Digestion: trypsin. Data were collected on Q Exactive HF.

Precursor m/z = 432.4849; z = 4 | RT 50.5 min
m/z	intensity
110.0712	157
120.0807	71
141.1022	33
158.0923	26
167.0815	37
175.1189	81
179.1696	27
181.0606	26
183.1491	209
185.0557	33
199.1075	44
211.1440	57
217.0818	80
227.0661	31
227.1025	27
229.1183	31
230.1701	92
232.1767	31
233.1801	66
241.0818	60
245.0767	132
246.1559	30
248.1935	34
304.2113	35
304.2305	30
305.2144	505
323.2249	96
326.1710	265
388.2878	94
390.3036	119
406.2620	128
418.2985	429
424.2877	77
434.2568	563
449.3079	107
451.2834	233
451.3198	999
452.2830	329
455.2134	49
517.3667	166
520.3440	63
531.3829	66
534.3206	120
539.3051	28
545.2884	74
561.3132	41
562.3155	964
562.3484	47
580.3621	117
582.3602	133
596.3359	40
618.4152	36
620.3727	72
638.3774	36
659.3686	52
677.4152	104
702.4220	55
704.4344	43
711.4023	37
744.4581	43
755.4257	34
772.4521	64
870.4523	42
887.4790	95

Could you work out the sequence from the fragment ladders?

Neutral mass 1725.910 Da (precursor m/z 432.4849, 4+).

y ions in order from the C-terminus, measured from water plus a proton (19.018):
y1 451.3198: +432.3020 = K(+304.21)
y2 582.3602: +131.0404 = M
y3 711.4023: +129.0421 = E
Whole peptide (MH+) minus the last y ion: 1015.52 = an open gap

b ions, from the N-terminus, starting at a proton (1.007):
b1 434.2568: +433.2495 = E with the terminal +304.21
b2 562.3155: +128.0587 = Q
b3 659.3686: +97.0531 = P
b4 772.4521: +113.0835 = L/I
b5 887.4790: +115.0269 = D

Between the cleavages of b 887.4790 and y 711.4023, by the precursor mass: 129.04 = E

[+304.2071]-EQPLDEEMK[+304.2071] matches; calculated mass 1725.910 Da. Caveat: nothing in these steps tells L from I.

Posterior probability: 0.99
Fragment ions: 183.1491 int. PL-CO | 211.1440 int. PL | 217.0818 int. DE-CO | 227.0661 int. DE-H2O | 229.1183 int. LD | 245.0767 int. DE | 305.2144 tag ion | 326.1710 int. PLD | 406.2620 a1 | 434.2568 b1 | 451.3198 y1 | 455.2134 int. PLDE | 534.3206 a2 | 545.2884 b2-NH3 | 562.3155 b2 | 582.3602 y2 | 659.3686 b3 | 711.4023 y3 | 744.4581 a4 | 755.4257 b4-NH3 | 772.4521 b4 | 870.4523 b5-NH3 | 887.4790 b5